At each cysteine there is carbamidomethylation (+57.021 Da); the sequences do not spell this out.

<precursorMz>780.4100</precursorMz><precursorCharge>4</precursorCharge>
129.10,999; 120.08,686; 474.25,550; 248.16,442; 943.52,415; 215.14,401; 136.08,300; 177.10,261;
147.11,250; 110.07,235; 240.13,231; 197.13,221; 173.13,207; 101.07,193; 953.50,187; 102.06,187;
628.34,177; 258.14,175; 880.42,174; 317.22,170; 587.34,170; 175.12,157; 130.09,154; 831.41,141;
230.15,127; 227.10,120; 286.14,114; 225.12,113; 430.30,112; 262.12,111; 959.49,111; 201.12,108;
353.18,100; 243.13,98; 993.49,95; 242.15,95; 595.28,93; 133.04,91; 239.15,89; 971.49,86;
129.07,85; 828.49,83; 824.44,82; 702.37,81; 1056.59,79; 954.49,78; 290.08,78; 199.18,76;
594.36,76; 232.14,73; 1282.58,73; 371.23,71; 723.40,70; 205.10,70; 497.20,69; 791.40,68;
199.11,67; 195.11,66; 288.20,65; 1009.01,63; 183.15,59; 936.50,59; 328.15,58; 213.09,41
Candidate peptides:
- EIQKLETELQEATKEFQIKEDIPETK selected as M+1 85%
PTMs: none
Chemical formula: C137H225N33O49
Calculated mass: 3116.6129 Da
Matched intensity: 60%
Taxon: Homo sapiens
Measured neutral mass: 3117.611 Da (M+1 peak)
Order not shown by the fragments: E1-I2, Q3-E8, L9-Q10, E11-I18, P23-E24
Ions assigned:
147.11	y1
248.16	y2
474.25	y4
587.34	y5
702.37	y6
831.41	y7
959.49	y8
953.50	y16++
243.13	b2
971.49	b8
129.10	y1-H2O
130.09	y1-NH3
230.15	y2-H2O
1009.01	y17-NH3++
225.12	b2-H2O
353.18	b3-H2O
594.36	b5-H2O
723.40	b6-H2O
824.44	b7-H2O
954.49	b8-NH3
102.06	a1
215.14	a2
199.11	PE-CO internal
227.10	PE internal
240.13	KE-H2O internal
242.15	IQ internal
258.14	KE internal
328.15	PET internal
371.23	KLE internal
101.07	immonium Q
120.08	immonium F

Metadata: Organism of origin: Homo sapiens. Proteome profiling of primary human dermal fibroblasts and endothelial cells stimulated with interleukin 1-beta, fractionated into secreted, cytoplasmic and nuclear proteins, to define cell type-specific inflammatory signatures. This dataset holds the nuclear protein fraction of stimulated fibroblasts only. Conditions of this sample: material: fibroblast cells; treatment: interleukin 1-beta; extract: nuclear protein fraction; method: data-dependent LC-MS/MS, Q Exactive, label-free. Digested with trypsin. Fragmentation was carried out by HCD.